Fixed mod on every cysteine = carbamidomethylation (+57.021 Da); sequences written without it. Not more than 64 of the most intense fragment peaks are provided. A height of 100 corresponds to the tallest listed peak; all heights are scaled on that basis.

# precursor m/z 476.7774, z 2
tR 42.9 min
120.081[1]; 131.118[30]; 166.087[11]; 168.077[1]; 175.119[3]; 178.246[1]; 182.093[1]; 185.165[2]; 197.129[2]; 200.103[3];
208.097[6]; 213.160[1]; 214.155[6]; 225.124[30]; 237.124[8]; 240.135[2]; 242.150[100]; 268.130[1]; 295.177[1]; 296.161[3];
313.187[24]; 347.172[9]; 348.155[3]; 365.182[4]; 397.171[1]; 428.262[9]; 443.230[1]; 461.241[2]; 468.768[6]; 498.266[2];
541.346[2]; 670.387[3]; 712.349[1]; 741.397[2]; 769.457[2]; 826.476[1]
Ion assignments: y1 = 175.119; a2 = 185.165; b2 = 213.160; y4 = 498.266
Potential peptides:
1) VLELPPER (0.90)
Modified residues: none | Formula: C43H73N11O13 | Calculated mass: 951.5389 Da | Error: +1.4 ppm | Cleavages seen: 3 of 7 | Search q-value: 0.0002 | Order not fixed by the main ion series: V1-L2, E3-L4, P5-E7

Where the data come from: Organism: Moorella thermoacetica ATCC 39073. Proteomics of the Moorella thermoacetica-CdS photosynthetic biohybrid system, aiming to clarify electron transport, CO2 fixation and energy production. Digestion was done with trypsin. Instrument = Orbitrap Fusion Lumos; fragmentation = HCD.